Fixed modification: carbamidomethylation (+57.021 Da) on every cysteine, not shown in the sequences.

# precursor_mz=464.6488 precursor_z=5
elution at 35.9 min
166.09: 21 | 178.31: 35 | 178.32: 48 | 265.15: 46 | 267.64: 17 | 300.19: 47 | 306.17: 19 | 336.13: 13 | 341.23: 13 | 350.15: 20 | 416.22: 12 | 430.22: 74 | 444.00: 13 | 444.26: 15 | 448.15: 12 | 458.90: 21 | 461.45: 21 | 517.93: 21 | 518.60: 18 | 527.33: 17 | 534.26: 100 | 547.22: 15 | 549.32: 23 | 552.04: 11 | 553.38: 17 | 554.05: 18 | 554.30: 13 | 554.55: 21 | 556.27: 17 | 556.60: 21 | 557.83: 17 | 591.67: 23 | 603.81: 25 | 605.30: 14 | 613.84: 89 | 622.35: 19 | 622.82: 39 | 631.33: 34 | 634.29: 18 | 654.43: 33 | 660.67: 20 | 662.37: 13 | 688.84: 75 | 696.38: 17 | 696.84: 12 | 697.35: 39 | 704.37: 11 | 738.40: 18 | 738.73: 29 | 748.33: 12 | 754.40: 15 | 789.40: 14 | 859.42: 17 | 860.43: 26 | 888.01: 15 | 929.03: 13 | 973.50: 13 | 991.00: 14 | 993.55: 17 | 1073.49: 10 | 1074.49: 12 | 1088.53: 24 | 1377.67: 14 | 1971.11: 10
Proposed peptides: {"CGTEVPSVPEHGRKDTVIKPL": "99%"}
Modifications: only the fixed ones; Intensity explained: 19%; Bonds covered: 10 of 20; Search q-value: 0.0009; Protein's organism: Homo sapiens; Precursor neutral mass: 2318.208 Da
Annotated peaks: y(16)+++ 591.67; z(3) +KPL 341.23; z(5) +VI 553.38; z(6) +T 654.43; z(9)++ +RKD 527.33; z(18)+++ 662.37; b(4) 448.15; b(5) +V 547.22; c(3) +CGT 336.13; c(7) 748.33; c(10) +VPE 1073.49; c(12)++ +HG 634.29; c(14)+++ +RK 517.93; c(15)+++ +D 556.27; c(18)+++ +TVI 660.67; c(15)+++ M+1 556.60; c(10) M+1 1074.49

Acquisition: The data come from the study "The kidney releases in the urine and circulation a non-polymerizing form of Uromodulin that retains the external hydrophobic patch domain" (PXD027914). The biological material was derived from Homo sapiens. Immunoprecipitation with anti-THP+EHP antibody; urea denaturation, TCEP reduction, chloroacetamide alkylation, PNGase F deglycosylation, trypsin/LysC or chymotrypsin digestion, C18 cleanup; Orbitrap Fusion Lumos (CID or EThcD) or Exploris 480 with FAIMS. Experimental condition: method: Orbitrap Fusion Lumos, chymotrypsin digest, EThcD. For digestion, chymotrypsin was used. The experiment used EThcD for fragmentation.